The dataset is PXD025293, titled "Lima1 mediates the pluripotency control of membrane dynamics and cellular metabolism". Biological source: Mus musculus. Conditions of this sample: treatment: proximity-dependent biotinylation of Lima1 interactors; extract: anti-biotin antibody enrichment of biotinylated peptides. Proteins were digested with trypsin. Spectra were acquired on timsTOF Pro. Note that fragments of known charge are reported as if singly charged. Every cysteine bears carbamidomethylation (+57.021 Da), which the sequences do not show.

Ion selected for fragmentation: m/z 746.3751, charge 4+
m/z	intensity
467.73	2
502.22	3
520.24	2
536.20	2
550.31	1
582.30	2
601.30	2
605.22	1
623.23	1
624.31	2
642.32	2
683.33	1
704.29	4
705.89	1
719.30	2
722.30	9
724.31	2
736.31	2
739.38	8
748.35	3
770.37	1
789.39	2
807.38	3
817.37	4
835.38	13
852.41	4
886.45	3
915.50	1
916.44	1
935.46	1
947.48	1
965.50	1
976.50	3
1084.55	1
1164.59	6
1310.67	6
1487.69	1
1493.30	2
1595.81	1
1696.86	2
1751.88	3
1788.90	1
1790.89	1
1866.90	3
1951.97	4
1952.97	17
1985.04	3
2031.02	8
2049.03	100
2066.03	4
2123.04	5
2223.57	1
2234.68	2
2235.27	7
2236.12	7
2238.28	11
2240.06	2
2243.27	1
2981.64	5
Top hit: VSFADSDIVPPASTWVFPTLGIM(+15.99)HHNK
Confidence: 0.90
Molecular formula: C137H204N34O39S
Theoretical neutral mass: 2981.4746 Da
Error: -1.1 ppm
Explained intensity: 57%
Bonds covered: 11 of 26
Neutral mass: 2981.471 Da
Order not fixed by the main ion series: V1-D5, S6-D7, P11-S13, W15-V16, P18-T19, G21-K27
Peak assignments: y7 at 852.41 | y8 at 965.50 | y10 2+ at 582.30 | y11 at 1310.67 | y13 at 1595.81 | y14 at 1696.86 | y17 at 1951.97 | y17 2+ at 976.50 | y18 at 2049.03 | b5 at 520.24 | b7 at 722.30 | b8 at 835.38 | y18-CH4SO at 1985.04 | y18-H2O at 2031.02 | b7-H2O at 704.29 | b8-H2O at 817.37 | b9-H2O at 916.44 | int(PASTWV) at 642.32